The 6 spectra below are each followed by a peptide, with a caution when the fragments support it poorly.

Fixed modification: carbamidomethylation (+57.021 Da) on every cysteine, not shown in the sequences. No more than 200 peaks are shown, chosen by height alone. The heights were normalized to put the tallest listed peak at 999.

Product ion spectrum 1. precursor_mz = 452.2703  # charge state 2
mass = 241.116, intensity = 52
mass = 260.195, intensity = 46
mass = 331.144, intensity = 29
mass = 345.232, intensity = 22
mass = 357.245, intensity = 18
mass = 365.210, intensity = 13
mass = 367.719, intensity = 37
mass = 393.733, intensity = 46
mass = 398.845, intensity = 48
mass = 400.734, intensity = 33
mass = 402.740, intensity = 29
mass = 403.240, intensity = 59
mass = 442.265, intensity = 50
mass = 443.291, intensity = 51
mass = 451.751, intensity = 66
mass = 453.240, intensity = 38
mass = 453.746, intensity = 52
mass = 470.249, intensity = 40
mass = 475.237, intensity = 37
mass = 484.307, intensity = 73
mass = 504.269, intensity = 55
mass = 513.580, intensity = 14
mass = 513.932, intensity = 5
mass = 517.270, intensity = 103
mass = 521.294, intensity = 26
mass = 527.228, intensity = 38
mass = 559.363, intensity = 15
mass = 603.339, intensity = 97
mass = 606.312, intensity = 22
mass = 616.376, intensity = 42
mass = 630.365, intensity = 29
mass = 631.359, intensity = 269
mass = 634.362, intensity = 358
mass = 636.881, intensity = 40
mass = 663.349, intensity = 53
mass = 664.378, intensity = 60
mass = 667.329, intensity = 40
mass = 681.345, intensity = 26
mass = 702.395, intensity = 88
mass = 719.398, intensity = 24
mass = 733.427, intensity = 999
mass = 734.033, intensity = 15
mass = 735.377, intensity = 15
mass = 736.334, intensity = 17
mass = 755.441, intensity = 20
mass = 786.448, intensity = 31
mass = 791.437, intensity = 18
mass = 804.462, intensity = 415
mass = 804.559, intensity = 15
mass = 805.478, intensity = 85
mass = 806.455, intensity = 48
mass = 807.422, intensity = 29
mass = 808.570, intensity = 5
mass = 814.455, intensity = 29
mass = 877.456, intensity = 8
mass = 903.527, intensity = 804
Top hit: VAVK[hydroxyisobutyryl]CIK
P(correct): 45%
Lower-ranked matches: VAVK[hydroxyisobutyryl]CLK - 45%
Fragment matches (first sequence): y2 260.195 | y6++ 402.740 | b4 484.307 | y4 634.362 | y5 733.427 | y6 804.462 | prec 903.527

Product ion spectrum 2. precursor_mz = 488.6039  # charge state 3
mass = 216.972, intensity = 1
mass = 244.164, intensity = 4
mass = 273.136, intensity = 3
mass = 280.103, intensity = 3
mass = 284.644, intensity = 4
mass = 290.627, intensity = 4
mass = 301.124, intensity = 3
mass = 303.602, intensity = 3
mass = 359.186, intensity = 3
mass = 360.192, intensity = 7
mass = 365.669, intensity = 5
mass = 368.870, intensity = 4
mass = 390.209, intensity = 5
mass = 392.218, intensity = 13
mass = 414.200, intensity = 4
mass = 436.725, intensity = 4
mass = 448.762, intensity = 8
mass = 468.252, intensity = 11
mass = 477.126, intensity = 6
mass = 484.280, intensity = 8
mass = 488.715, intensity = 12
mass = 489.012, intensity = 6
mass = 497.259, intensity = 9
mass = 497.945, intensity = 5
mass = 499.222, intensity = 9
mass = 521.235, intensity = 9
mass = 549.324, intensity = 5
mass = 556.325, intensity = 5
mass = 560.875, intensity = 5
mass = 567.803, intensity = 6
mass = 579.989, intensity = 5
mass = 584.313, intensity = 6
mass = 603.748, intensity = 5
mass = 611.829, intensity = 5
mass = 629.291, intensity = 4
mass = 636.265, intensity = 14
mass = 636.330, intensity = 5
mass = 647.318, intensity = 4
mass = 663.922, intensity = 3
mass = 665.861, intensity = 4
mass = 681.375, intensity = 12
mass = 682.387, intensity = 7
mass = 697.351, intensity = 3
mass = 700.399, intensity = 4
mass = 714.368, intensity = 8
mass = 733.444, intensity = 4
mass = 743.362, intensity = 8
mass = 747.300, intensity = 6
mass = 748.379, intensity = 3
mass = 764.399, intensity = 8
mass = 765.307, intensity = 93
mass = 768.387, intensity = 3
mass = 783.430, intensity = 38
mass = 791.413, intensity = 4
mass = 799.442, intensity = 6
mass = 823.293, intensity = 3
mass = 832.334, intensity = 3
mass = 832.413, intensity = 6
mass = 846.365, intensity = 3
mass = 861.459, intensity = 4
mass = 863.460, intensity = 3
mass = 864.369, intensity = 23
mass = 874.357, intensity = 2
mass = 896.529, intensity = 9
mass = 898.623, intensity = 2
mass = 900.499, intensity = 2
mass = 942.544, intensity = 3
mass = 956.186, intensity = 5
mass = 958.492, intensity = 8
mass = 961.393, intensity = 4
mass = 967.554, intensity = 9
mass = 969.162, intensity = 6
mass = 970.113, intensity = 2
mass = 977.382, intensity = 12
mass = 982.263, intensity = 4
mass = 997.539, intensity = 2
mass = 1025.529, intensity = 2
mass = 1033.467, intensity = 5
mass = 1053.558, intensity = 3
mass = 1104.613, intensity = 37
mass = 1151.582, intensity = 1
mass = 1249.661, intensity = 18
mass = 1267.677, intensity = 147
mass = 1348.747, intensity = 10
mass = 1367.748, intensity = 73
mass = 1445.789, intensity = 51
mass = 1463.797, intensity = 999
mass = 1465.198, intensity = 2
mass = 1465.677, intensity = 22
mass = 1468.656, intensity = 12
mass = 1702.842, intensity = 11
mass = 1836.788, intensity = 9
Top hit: PVYHAITK[hydroxyisobutyryl]HSPK
P(correct): 40%
Fragment matches: y2 244.164 | b5++ 284.644 | b3 360.192 | y6++ 392.218 | y7++ 448.762 | y4 468.252 | y8++ 484.280 | b6 681.375 | b7-H2O 764.399 | y6 783.430 | y7 896.529 | y8 967.554 | y9 1104.613 | y10-H2O 1249.661 | y10 1267.677 | y11-H2O 1348.747 | prec 1463.797

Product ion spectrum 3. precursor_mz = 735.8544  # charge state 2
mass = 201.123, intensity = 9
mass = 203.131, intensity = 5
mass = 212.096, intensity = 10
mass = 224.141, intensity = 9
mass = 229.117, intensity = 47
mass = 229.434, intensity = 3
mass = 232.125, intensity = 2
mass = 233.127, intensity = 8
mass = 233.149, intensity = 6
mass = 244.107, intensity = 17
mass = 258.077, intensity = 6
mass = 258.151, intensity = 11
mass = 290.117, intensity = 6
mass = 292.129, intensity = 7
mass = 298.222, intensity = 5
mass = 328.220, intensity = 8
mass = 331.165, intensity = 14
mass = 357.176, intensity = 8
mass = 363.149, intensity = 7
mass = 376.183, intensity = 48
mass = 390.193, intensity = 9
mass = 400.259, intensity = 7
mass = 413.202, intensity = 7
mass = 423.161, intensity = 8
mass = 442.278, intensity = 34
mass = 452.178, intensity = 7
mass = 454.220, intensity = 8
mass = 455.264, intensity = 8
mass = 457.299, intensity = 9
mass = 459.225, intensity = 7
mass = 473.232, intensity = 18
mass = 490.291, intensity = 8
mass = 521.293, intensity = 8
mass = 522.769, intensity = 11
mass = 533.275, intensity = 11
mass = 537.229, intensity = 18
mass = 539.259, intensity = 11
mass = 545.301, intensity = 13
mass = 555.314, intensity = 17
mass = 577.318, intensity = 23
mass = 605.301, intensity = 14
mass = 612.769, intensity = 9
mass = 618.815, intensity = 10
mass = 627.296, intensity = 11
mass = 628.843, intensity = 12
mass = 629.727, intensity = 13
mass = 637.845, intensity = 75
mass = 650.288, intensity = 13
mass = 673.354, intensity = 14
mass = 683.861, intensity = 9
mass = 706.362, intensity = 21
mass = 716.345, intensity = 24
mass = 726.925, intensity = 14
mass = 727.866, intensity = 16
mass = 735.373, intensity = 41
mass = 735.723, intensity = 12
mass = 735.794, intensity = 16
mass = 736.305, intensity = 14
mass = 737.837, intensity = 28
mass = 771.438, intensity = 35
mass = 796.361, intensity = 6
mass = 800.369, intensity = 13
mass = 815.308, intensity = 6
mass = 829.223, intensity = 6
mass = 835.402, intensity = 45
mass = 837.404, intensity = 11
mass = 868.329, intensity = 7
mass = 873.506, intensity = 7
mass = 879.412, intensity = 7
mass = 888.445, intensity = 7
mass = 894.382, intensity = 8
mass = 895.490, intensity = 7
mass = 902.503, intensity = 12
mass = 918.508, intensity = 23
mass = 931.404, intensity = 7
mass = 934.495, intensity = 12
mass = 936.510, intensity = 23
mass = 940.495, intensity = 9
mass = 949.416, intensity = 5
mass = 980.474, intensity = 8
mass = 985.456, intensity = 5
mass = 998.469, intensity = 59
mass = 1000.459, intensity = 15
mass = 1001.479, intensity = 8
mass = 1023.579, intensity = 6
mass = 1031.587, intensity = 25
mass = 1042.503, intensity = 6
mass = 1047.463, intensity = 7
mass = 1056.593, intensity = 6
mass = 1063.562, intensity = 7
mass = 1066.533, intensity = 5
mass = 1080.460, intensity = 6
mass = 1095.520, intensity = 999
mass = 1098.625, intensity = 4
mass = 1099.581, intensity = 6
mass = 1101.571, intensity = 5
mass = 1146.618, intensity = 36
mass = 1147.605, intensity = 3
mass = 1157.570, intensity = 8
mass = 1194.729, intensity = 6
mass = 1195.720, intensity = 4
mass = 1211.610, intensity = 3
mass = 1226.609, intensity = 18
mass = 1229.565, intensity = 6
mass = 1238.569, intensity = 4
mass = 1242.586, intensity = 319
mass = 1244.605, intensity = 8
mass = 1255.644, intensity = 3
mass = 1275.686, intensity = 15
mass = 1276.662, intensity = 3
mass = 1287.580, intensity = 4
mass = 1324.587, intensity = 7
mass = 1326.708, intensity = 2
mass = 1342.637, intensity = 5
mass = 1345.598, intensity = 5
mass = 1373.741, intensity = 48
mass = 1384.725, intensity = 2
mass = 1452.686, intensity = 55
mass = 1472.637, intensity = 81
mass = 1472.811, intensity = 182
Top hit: DLFPYEESK[hydroxyisobutyryl]EK
P(correct): 85%
Lower-ranked matches: DLFPYEESKEK[hydroxyisobutyryl] - 5%
Fragment matches (first sequence): a2 201.123 | b2 229.117 | b3 376.183 | b4 473.232 | y3 490.291 | int FPYE 537.229 | y8-H2O++ 539.259 | y4 577.318 | y5 706.362 | y6 835.402 | b7 894.382 | y7-H2O 980.474 | y7 998.469 | y8 1095.520 | y9 1242.586 | b10 1324.587

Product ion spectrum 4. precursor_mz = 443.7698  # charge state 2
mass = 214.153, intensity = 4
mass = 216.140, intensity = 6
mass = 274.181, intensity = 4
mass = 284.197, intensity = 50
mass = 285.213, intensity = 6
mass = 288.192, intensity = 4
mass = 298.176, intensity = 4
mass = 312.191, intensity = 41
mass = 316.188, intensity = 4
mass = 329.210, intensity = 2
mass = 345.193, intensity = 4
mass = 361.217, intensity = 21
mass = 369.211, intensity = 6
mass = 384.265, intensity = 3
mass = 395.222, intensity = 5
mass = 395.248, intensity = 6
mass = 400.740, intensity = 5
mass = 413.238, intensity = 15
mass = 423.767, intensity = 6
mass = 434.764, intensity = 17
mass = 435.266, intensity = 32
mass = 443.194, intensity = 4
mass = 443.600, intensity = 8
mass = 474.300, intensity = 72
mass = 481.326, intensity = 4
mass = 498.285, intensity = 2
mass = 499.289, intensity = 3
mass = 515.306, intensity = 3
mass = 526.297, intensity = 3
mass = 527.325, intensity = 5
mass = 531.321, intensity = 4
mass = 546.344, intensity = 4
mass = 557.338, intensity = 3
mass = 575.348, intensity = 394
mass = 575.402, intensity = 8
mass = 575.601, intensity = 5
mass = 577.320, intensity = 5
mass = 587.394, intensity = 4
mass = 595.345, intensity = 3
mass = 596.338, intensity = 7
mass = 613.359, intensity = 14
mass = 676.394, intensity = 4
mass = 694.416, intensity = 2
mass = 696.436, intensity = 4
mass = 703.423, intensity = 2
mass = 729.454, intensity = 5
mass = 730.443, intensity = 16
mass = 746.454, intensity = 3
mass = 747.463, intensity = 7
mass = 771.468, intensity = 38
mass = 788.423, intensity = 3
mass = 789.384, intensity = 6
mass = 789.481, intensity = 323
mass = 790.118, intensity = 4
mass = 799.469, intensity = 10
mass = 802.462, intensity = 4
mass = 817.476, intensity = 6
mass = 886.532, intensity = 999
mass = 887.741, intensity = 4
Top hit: PK[hydroxyisobutyryl]TISVR
P(correct): 90%
Fragment matches: a2 284.197 | int K[hydroxyisobutyryl]T-CO 288.192 | b5-H2O++ 298.176 | b2 312.191 | int K[hydroxyisobutyryl]T 316.188 | y3 361.217 | b3-H2O 395.222 | y6++ 395.248 | b3 413.238 | prec-H2O++ 434.764 | prec-NH3++ 435.266 | y4 474.300 | y5-H2O 557.338 | y5 575.348 | b5-H2O 595.345 | b5-NH3 596.338 | b5 613.359 | b6-H2O 694.416 | y6-H2O 771.468 | y6 789.481 | prec 886.532

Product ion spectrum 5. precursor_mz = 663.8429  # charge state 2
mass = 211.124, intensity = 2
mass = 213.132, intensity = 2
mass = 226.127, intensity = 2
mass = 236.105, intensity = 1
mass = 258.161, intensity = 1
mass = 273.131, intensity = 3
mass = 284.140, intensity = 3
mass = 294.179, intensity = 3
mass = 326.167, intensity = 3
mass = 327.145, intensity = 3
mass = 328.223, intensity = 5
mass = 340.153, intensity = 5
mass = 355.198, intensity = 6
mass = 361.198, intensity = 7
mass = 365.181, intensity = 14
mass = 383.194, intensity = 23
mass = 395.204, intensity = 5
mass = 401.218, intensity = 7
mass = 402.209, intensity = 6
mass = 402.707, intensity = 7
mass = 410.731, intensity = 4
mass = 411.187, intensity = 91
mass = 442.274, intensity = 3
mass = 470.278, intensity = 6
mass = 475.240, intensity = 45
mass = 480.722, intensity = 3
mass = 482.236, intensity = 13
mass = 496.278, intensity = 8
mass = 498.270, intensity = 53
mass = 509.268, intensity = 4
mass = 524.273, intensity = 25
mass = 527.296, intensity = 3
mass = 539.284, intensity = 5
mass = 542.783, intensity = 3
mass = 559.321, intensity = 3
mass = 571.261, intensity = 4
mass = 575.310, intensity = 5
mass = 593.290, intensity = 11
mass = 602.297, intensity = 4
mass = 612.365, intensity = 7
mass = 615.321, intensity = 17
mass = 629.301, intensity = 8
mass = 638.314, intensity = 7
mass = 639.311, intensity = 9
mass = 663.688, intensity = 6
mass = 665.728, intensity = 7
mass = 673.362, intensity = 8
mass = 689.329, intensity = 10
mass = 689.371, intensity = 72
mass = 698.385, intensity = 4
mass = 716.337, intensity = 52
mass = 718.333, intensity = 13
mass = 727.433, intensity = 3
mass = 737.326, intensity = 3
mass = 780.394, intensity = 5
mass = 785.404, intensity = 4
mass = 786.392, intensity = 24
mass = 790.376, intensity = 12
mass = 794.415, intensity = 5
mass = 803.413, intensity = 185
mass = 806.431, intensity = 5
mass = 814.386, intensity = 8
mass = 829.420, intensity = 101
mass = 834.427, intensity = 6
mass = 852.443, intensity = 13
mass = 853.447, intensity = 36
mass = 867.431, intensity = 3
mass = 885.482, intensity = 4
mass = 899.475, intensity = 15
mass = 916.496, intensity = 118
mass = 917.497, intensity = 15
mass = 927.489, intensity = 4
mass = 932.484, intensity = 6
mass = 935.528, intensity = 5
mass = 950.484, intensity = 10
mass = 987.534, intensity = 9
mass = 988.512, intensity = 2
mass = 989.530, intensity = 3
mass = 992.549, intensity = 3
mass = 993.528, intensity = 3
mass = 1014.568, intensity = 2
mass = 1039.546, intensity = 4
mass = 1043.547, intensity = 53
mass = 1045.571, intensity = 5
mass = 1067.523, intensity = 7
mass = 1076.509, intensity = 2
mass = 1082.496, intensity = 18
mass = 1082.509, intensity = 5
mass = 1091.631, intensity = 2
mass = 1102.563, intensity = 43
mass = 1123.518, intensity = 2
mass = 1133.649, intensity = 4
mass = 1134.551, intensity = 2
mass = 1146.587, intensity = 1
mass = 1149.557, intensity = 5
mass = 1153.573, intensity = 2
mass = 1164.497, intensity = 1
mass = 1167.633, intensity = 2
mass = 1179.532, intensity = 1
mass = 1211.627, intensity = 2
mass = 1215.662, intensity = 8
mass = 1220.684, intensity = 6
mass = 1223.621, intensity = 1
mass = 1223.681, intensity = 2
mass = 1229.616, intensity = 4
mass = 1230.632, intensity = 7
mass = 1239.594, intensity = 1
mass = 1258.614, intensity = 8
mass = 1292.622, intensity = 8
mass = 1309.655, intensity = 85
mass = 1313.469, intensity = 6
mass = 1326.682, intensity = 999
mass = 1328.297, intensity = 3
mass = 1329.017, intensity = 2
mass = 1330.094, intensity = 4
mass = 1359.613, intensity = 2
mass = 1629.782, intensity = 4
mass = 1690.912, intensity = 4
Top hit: PWK[hydroxyisobutyryl]LSFSYGR
P(correct): 40%
Fragment matches: b2 284.140 | y3 395.204 | a3 470.278 | y4 482.236 | b3 498.270 | y9++ 615.321 | y5 629.301 | b5 698.385 | y6 716.337 | y7 829.420 | b7 932.484 | y8 1043.547 | b9-H2O 1134.551 | y9-H2O 1211.627 | y9 1229.616 | prec 1326.682

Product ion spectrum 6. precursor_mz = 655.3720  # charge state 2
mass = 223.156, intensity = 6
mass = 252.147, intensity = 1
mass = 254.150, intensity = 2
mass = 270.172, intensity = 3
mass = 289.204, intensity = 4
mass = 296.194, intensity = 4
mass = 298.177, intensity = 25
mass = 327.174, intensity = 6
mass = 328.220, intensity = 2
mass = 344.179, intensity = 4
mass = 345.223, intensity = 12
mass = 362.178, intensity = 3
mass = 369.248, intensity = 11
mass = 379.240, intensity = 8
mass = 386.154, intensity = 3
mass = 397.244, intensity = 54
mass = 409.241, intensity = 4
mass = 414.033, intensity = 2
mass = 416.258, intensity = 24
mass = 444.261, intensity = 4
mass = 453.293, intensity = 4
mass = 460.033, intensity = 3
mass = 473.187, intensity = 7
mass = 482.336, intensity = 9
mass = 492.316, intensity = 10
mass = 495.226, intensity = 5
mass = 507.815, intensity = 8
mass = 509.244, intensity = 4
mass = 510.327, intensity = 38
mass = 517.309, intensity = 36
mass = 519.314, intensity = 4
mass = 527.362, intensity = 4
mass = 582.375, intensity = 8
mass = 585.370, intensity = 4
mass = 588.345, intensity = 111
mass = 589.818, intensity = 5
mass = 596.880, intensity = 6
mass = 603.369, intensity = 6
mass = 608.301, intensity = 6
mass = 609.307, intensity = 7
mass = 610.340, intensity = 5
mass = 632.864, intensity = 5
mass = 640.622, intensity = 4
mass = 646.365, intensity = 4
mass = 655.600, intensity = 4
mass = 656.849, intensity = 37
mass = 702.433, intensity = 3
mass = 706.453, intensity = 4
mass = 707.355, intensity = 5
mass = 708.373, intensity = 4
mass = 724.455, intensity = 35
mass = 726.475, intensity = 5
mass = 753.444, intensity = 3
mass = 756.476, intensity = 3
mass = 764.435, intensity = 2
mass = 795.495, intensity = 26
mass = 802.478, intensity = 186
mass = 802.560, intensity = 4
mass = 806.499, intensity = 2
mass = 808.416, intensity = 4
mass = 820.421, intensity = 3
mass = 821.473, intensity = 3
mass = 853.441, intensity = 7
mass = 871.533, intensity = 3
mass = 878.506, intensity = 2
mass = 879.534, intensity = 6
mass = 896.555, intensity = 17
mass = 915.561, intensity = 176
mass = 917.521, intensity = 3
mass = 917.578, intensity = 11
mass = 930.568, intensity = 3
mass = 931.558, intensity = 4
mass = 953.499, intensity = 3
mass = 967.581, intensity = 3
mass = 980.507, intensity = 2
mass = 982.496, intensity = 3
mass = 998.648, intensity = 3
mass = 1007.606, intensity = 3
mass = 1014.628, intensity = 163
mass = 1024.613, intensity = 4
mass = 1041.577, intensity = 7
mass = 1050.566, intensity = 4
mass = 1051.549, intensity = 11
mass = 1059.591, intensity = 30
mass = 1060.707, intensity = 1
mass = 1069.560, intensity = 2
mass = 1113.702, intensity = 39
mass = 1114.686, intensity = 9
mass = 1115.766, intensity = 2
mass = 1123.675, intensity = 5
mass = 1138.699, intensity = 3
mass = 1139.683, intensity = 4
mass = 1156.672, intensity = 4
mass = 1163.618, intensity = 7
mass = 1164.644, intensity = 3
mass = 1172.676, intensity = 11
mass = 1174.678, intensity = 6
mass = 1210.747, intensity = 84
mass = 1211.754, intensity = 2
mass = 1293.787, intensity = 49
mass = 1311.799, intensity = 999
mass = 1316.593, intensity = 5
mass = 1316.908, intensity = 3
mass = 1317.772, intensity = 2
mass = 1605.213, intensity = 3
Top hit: HLEDIVEKLK[hydroxyisobutyryl]
P(correct): 25%
Lower-ranked matches: HLEDIVEK[hydroxyisobutyryl]LK - 15%
Fragment matches (first sequence): a2 223.156 | b3-H2O 362.178 | b4 495.226 | y4-H2O 585.370 | y4 603.369 | b5 608.301 | prec-H2O++ 646.365 | y5 702.433 | y7 930.568 | y8-H2O 1041.577 | y8 1059.591 | y9 1172.676

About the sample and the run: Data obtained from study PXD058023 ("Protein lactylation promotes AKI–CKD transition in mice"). The analysed material came from Mus musculus. The peptides come from proteins digested with trypsin. Which instrument? timsTOF Pro. The software merged each recognised isotope cluster into one peak at charge 1.